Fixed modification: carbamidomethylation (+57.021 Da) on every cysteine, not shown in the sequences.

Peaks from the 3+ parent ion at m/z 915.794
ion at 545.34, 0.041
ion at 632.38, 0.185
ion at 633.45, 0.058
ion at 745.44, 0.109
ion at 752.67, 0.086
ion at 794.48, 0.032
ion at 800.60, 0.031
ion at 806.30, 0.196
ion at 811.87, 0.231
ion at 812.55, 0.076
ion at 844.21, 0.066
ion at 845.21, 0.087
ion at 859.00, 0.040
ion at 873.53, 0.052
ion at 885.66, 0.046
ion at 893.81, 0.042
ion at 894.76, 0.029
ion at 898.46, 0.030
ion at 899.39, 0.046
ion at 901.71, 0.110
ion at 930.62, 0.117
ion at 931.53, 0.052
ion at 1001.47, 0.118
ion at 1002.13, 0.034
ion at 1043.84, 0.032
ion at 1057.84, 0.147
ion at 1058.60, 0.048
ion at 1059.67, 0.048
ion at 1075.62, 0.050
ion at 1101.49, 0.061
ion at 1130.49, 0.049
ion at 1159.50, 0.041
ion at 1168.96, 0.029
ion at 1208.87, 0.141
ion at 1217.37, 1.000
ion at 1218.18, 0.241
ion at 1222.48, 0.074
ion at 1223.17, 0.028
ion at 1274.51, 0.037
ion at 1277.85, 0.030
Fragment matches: y4 at 545.34, y5 at 632.38, y5 iso1 at 633.45, y6 at 745.44, y23 3+ at 811.87, b18 2+ at 844.21, y24 3+ at 845.21, y7 at 873.53, y8 at 930.62, y8 iso1 at 931.53, b21 2+ at 1001.47, b22 2+ at 1057.84, y10 at 1130.49, y23 2+ at 1217.37
Top hit: VGGVPPTGPHPFNITSGAEGQISNQQR (0.90)
PTMs: none | Molecular formula: C118H185N37O39 | Calculated monoisotopic mass: 2744.3630 Da | Explained intensity: 58% | Bonds covered: 9 of 26 | Organism: Trypanosoma brucei | Order taken from the database: V1-G3, P5-G17, N24-R27

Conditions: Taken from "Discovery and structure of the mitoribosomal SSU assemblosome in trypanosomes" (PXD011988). This sample is of Trypanosoma brucei brucei TREU927 origin. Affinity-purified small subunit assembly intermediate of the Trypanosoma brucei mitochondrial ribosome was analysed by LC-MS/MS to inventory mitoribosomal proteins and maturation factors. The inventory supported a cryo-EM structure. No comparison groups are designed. Sample conditions: strain: TREU927; material: affinity-purified mitoribosomal small subunit assembly intermediate. Proteins were proteolysed with trypsin. Instrument = LTQ Orbitrap Elite. Fragment tolerance: 0.5 m/z.